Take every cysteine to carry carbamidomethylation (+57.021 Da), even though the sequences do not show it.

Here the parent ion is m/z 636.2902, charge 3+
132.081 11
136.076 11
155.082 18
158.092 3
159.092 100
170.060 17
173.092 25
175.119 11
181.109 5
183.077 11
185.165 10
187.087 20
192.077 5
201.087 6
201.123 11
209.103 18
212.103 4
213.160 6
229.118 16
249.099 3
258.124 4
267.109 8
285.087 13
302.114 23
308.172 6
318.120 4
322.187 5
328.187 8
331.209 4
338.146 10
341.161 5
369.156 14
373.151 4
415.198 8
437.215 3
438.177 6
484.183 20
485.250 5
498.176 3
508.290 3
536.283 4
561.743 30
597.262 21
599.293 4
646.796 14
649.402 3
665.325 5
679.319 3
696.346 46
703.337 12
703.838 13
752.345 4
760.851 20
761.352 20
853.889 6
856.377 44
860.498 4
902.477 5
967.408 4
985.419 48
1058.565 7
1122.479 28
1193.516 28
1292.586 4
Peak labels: 136.076 Imm-Y | 158.092 y(1)-NH3 | 159.092 Imm-W | 173.092 a(2) | 175.119 y(1) | 181.109 int(AH-CO) | 183.077 b(2)-H2O | 185.165 int(LV-CO) | 201.087 b(2) | 201.123 int(DL-CO) | 209.103 int(AH) | 212.103 int(PN) | 213.160 int(LV) | 229.118 int(DL) | 249.099 int(HE-H2O) | 258.124 int(AW) | 267.109 int(HE) | 302.114 int(WD) | 308.172 int(VAH) | 322.187 y(2) | 328.187 int(DLV) | 338.146 int(AHE) | 369.156 b(3)-H2O | 373.151 int(AWD) | 415.198 int(WDL) | 437.215 int(VAHE) | 484.183 b(4)-H2O | 485.250 y(3) | 498.176 int(AHEC) | 561.743 y(8)++ | 597.262 y(9)++ | 599.293 y(4) | 646.796 y(10)++ | 679.319 y(5)-NH3 | 696.346 y(5) | 703.337 y(11)++ | 703.838 y(11)++ M+1 | 752.345 y(12)-NH3++ | 760.851 y(12)++ | 761.352 y(12)++ M+1 | 853.889 y(13)++ | 856.377 y(6) | 967.408 y(7)-H2O | 985.419 y(7) | 1122.479 y(8) | 1193.516 y(9) | 1292.586 y(10)
Putative peptide: EAWDLVAHECPNYFR, confident
Modified residues: only the fixed ones; Mass error: +1.0 ppm; Share of listed intensity explained: 84%; Cleavages seen: 13 of 14; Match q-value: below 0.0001; Species: Dicentrarchus labrax; Order taken from the database: E1-A2

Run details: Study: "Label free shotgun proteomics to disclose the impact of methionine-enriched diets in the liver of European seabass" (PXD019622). Taxonomy: Dicentrarchus labrax. Experimental condition: material: liver; time: 85 days of feeding. Peptides were generated by digestion with trypsin. Source instrument: Q Exactive.